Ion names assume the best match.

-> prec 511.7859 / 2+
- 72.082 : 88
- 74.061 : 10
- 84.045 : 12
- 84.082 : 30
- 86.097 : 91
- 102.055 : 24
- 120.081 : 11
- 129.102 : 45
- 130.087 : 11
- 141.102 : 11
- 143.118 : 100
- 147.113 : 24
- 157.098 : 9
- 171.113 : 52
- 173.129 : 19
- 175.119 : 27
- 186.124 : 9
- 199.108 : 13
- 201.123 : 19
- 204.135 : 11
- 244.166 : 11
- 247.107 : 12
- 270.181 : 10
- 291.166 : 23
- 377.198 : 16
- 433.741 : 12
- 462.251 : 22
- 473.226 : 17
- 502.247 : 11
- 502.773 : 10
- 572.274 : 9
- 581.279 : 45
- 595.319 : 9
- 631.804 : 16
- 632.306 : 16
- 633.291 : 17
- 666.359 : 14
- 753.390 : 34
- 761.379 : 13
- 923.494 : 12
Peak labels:
y1 175.119
y4 595.319
y5 666.359
y6 753.390
y6++ 377.198
y7++ 433.741
y8 923.494
y8++ 462.251
b2 157.098
b3 270.181
a2 129.102
int(GL-CO) 143.118
int(GL) 171.113
int(LS-CO) 173.129
int(LS) 201.123
V immonium 72.082
E-H2O immonium 84.045
K-NH3 immonium 84.082
L/I immonium 86.097
E immonium 102.055
Top candidate: VGLSAEYKR (prob. 99%)
Mods: none
Molecular formula: C45H75N13O14
Calculated monoisotopic mass: 1021.5556 Da
Mass error: +1.6 ppm
Intensity explained: 68%
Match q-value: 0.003
Precursor neutral mass: 1021.557 Da
Specificity: one end was not made by the enzyme
Order not shown by the fragments: E6-K8

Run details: Recorded for this sample: organism: Synechococcus; treatment: cyanophage infection. Enzyme used for proteolysis: trypsin. Fragmentation was carried out by HCD, with Q Exactive as the instrument.